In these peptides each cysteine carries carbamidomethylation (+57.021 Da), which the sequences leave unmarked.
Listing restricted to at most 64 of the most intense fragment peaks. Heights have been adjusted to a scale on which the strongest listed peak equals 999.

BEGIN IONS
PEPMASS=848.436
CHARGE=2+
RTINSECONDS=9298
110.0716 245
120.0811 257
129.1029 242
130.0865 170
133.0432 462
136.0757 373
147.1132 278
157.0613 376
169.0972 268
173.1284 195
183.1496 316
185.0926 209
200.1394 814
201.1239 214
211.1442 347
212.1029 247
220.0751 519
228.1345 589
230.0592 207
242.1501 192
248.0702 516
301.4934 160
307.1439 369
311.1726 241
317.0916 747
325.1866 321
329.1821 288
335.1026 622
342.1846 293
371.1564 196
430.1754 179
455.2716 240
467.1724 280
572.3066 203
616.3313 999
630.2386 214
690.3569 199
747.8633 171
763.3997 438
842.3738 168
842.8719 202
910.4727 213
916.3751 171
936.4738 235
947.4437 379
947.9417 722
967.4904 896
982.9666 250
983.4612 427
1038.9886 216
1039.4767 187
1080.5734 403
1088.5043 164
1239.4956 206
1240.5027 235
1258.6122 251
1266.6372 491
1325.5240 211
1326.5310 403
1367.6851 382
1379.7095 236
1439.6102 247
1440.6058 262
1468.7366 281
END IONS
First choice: NLTTGELGFFPSDAVK (0.99)
Monoisotopic mass: 1694.8516 Da
Bond coverage: 9 of 15
Residues whose order the peaks leave open: N1-L2, G5-E6, P11-V15
Annotation:
616.3313: y6
967.4904: y9
200.1394: a2
228.1345: b2
1266.6372: y12
763.3997: y7
1080.5734: y10
1367.6851: y13
329.1821: b3
1468.7366: y14
147.1132: y1
120.0811: immonium F
129.1029: y1-H2O
311.1726: b3-H2O
910.4727: y8
371.1564: PSDA internal
130.0865: y1-NH3

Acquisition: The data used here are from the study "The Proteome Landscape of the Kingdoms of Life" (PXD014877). Conditions of this sample: organism: Gallus gallus; fraction: high-pH fraction 7. Protease: trypsin. The measurements used Q Exactive as the mass spectrometer and HCD for fragmentation.